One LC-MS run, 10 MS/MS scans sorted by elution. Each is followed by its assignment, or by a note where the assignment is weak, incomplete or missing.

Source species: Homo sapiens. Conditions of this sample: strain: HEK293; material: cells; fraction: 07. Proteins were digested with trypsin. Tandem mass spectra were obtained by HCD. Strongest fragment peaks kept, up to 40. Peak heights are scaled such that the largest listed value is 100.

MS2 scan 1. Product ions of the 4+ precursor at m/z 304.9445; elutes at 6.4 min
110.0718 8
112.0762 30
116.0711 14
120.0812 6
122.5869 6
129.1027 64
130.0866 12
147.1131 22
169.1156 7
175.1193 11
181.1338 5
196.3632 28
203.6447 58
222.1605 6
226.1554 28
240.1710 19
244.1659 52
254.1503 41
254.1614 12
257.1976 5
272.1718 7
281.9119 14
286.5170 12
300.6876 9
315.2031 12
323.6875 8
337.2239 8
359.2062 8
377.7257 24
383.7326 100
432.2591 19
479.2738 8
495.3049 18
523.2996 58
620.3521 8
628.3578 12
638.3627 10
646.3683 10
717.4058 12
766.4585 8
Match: KKPPPRPTAPK
Conf.: almost certain, 99%
Error: +3.0 ppm | Protein: Tyrosine-protein phosphatase non-receptor type 23 (PTPN23, Q9H3S7) | Position in protein: 714-724
Explained peaks:
383.7326 → y7++
129.1027 → b2++
523.2996 → int PRPTA
244.1659 → y2
226.1554 → b4++
147.1131 → y1
432.2591 → y8++
240.1710 → b2-NH3
130.0866 → y1-NH3
254.1614 → int PR
315.2031 → y3
646.3683 → int PPPRPT
300.6876 → parent-NH3++++
620.3521 → int PPRPTA
337.2239 → b3-NH3
766.4585 → y7
169.1156 → b3-NH3++
122.5869 → y2++
257.1976 → b2

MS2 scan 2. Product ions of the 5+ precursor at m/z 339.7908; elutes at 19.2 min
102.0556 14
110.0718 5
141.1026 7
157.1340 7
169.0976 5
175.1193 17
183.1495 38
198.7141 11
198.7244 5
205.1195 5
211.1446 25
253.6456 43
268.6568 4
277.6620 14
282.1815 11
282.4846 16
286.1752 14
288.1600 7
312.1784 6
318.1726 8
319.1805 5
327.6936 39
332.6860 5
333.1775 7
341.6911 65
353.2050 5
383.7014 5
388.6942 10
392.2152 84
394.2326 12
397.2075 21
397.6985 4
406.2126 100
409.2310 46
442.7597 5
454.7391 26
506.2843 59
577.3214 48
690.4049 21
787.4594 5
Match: RGRPSQEPPLAPPHR
Conf.: almost certain, 99%
Error: +3.0 ppm | Protein: Lysine-specific demethylase 9 (RSBN1, Q5VWQ0) | Position in protein: 100-114
Explained peaks:
406.2126 → b7++
341.6911 → b6++
506.2843 → y4
577.3214 → y5
409.2310 → y3
253.6456 → y4++
183.1495 → int PL-CO
454.7391 → b8++
211.1446 → int PL
690.4049 → y6
397.2075 → b7-H2O++
175.1193 → y1
102.0556 → imm(E)
277.6620 → b5++
394.2326 → y7++
282.1815 → int PLA
333.1775 → b6-NH3++
141.1026 → int AP-CO
312.1784 → y2
110.0718 → imm(H)
169.0976 → int AP
353.2050 → b3-NH3
205.1195 → y3++
332.6860 → b6-H2O++
442.7597 → y8++
787.4594 → y7
268.6568 → b5-H2O++
397.6985 → b7-NH3++

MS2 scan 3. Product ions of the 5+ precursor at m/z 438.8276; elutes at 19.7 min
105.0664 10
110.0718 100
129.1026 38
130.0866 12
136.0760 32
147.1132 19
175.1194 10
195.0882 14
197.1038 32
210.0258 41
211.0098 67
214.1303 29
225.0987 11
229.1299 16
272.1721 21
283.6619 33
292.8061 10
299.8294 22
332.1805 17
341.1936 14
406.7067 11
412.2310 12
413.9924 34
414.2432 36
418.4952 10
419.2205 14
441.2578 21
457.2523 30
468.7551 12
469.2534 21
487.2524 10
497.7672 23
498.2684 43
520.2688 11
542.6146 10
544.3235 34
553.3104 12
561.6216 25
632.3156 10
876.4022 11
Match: GRINATSHVIQHPM[Oxidation]YGAGHK
Conf.: almost certain, 99%
Error: +4.7 ppm | Protein: Dual E2 ubiquitin-conjugating enzyme/E3 ubiquitin-protein ligase BIRC6 (BIRC6, Q9NR09) | Position in protein: 3835-3854
Explained peaks:
110.0718 → imm(H)
129.1026 → y1-H2O
197.1038 → b2-NH3
136.0760 → imm(Y)
214.1303 → b2
441.2578 → b4
469.2534 → y5
147.1132 → y1
341.1936 → y3
419.2205 → b8++
468.7551 → b9++
412.2310 → y4
130.0866 → y1-NH3
876.4022 → y8
520.2688 → b14+++
632.3156 → y6
292.8061 → y8+++

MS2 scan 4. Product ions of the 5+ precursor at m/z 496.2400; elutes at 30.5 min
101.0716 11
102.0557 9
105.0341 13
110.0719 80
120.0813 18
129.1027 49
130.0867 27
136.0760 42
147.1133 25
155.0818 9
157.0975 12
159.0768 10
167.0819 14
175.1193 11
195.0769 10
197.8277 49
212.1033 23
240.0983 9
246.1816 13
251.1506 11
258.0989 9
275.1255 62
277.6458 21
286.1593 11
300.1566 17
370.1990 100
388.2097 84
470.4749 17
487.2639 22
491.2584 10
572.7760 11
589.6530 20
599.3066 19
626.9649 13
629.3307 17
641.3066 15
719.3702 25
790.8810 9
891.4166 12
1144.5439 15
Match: HHIPNPSNGELHSQYHGYYVK
Conf.: almost certain, 99%
Error: -1.5 ppm | Protein: Junctophilin-1 (JPH1, Q9HDC5) | Position in protein: 536-556
Explained peaks:
370.1990 → b3-H2O
388.2097 → b3
110.0719 → imm(H)
275.1255 → b2
129.1027 → y1-H2O
136.0760 → imm(Y)
130.0867 → y1-NH3
147.1133 → y1
212.1033 → int PN
599.3066 → b5
300.1566 → b5++
629.3307 → y5
641.3066 → y10++
1144.5439 → y9
626.9649 → y16+++
246.1816 → y2
891.4166 → y15++
251.1506 → int HI
101.0716 → imm(Q)
572.7760 → y9++
790.8810 → y13++
102.0557 → imm(E)

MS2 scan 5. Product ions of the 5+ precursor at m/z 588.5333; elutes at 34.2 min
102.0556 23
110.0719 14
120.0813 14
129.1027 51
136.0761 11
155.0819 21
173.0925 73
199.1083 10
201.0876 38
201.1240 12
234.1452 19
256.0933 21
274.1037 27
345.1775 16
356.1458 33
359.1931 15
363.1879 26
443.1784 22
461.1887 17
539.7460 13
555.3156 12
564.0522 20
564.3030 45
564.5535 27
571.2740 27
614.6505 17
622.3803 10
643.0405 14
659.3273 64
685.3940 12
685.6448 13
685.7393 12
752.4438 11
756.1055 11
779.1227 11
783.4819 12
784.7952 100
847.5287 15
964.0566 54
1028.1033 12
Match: AEGTDIPTVKPLKPRPEPPKKPSNWR
Conf.: highly likely, 90%
Error: +3.8 ppm | Protein: Zinc finger C2HC domain-containing protein 1A (ZC2HC1A, Q96GY0) | Position in protein: 56-81
Explained peaks:
784.7952 → y20+++
173.0925 → a2
659.3273 → y5
964.0566 → y16++
201.0876 → b2
274.1037 → int GTD
102.0556 → imm(E)
256.0933 → int GTD-H2O
643.0405 → y16+++
201.1240 → int TV
1028.1033 → y17++
555.3156 → y9++
685.7393 → y17+++
752.4438 → y19+++
199.1083 → int PT

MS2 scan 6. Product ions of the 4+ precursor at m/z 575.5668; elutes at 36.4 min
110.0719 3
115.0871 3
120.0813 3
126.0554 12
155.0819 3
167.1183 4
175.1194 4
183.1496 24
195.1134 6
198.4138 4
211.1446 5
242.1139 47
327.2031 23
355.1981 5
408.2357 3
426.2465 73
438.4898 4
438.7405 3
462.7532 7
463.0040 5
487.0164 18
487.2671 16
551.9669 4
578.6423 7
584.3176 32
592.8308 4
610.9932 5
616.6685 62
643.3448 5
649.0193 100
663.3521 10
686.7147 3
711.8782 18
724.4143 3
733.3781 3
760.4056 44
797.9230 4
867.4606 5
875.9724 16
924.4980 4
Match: SGPLPPPPSERPPPPVRDPPGR
Conf.: highly likely, 90%
Error: +6.4 ppm | Protein: WAS/WASL-interacting protein family member 1 (WIPF1, O43516) | Position in protein: 354-375
Explained peaks:
649.0193 → y18+++
426.2465 → y4
616.6685 → y17+++
242.1139 → b3
584.3176 → y16+++
183.1496 → int PL-CO
327.2031 → a4
487.2671 → y9-NH3++
875.9724 → y16++
195.1134 → int PP
211.1446 → int PL
867.4606 → y16-NH3++
355.1981 → b4
551.9669 → y15+++
924.4980 → y17++
592.8308 → y11++
167.1183 → int PP-CO
175.1194 → y1
155.0819 → int GP
408.2357 → y4-H2O
686.7147 → y19+++
438.7405 → y8-NH3++

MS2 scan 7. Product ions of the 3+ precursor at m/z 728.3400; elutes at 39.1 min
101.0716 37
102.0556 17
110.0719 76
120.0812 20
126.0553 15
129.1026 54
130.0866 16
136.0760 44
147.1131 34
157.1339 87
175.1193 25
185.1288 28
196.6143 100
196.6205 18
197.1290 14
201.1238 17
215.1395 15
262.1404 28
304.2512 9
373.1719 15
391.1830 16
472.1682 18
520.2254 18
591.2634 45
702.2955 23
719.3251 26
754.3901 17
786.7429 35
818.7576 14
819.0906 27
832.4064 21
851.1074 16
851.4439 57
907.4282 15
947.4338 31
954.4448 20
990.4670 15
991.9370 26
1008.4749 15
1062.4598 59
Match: ALQEAHQQ[Deamidated]TLDDLQAEEDK
Conf.: less likely, 35%
Other candidates: ALQEAHQ[Deamidated]QTLDDLQAEEDK (less likely, 30%); ALQ[Deamidated]EAHQQTLDDLQAEEDK (less likely, 20%)
Too few site-determining ions to place the modification firmly.
Explained peaks (top candidate):
157.1339 → a2
110.0719 → imm(H)
1062.4598 → y9
129.1026 → y1-H2O
591.2634 → y5
101.0716 → imm(Q)
147.1131 → y1
947.4338 → y8
185.1288 → b2
262.1404 → y2
719.3251 → y6
702.2955 → y6-NH3
832.4064 → y7
520.2254 → y4
102.0556 → imm(E)
130.0866 → y1-NH3
391.1830 → y3
215.1395 → int TL
907.4282 → b8
990.4670 → b9-H2O
1008.4749 → b9
373.1719 → y3-H2O
197.1290 → int TL-H2O

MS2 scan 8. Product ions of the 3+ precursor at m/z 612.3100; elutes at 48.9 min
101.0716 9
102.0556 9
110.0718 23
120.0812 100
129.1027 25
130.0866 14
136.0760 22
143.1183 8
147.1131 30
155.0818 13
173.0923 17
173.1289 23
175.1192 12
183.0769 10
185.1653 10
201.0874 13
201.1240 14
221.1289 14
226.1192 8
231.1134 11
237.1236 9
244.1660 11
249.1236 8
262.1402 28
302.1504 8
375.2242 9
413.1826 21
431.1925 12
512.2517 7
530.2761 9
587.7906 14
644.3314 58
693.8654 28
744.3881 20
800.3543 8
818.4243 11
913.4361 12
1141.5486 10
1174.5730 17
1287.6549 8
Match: EAFTVIDQN[Deamidated]RDGIIDK
Conf.: about even, 60%
Other candidates: EAFTVIDQ[Deamidated]NRDGIIDK (about even, 40%)
Too few site-determining ions to place the modification firmly.
Protein: Myosin regulatory light chain 11 (MYL11, Q96A32) | Position in protein: 32-47
Explained peaks (top candidate):
120.0812 → imm(F)
644.3314 → y11++
147.1131 → y1
693.8654 → y12++
262.1402 → y2
129.1027 → y1-H2O
173.1289 → int TV-CO
744.3881 → y13++
173.0923 → a2
1174.5730 → y10
130.0866 → y1-NH3
221.1289 → int FT-CO
201.1240 → int TV
587.7906 → y10++
201.0874 → b2
431.1925 → b4-H2O
231.1134 → int FT-H2O
183.0769 → b2-H2O
101.0716 → imm(Q)
375.2242 → y3
102.0556 → a1
530.2761 → y9++
249.1236 → int FT
1287.6549 → y11

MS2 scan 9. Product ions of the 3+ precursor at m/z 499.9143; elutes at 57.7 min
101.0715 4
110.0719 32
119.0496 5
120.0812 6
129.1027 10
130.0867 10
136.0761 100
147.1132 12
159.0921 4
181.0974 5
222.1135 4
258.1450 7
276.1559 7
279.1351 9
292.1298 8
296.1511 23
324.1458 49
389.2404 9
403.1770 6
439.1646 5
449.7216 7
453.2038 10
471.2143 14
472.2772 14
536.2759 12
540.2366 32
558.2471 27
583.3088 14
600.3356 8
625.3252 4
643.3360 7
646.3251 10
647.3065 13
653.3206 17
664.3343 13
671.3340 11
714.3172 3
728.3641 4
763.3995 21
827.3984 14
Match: HWFSIYQM[Oxidation]LEK
Conf.: almost certain, 99%
Error: +5.9 ppm | Protein: Midasin (MDN1, Q9NU22) | Position in protein: 3837-3847
Explained peaks:
136.0761 → imm(Y)
324.1458 → b2
540.2366 → b4-H2O
110.0719 → imm(H)
558.2471 → b4
296.1511 → a2
763.3995 → y6-CH4SO
653.3206 → b5-H2O
471.2143 → b3
827.3984 → y6
472.2772 → y4-CH4SO
664.3343 → y5
647.3065 → y5-NH3
147.1132 → y1
536.2759 → y4
671.3340 → b5
130.0867 → y1-NH3
453.2038 → b3-H2O
129.1027 → y1-H2O
646.3251 → y5-H2O
389.2404 → y3
600.3356 → y5-CH4SO
292.1298 → int YQ
276.1559 → y2
258.1450 → y2-H2O
643.3360 → a5
120.0812 → imm(F)
439.1646 → int YQM[Oxidation]
159.0921 → imm(W)
101.0715 → imm(Q)

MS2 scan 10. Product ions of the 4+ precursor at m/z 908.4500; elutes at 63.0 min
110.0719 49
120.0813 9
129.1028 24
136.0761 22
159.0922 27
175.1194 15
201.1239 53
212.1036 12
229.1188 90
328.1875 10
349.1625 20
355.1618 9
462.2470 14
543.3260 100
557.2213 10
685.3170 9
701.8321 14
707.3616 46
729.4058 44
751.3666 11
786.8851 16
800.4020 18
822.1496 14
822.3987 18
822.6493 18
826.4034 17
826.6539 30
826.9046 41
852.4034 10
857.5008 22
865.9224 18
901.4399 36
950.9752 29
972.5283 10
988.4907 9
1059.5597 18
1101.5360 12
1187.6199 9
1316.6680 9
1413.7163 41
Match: DLVPNHLSYYLYNHVAMWPEQSDKWPTAVR selected as M+1
Conf.: more likely than not, 65%
Other candidates: DLVPN[Deamidated]HLSYYLYNHVAMWPEQSDKWPTAVR (less likely, 10%); DLVPNHLSYYLYN[Deamidated]HVAMWPEQSDKWPTAVR (less likely, 10%)
Protein: Leucine--tRNA ligase, cytoplasmic (LARS1, Q9P2J5) | Position in protein: 676-705
Explained peaks (top candidate):
543.3260 → y5
229.1188 → b2
201.1239 → a2
110.0719 → imm(H)
707.3616 → y12++
729.4058 → y6
1413.7163 → y12
826.9046 → y27++++ 2nd isotope
901.4399 → y15++
826.6539 → y27++++ isotope
950.9752 → y16++
159.0922 → imm(W)
857.5008 → y7
136.0761 → imm(Y)
349.1625 → int PNH
800.4020 → y13++
865.9224 → y14++
1059.5597 → y9
826.4034 → y27++++
175.1194 → y1
462.2470 → int PNHL
1101.5360 → y27+++
212.1036 → int PN
557.2213 → int PEQSD
328.1875 → b3
972.5283 → y8
1187.6199 → y10
355.1618 → int PEQ
1316.6680 → y11
685.3170 → int PEQSDK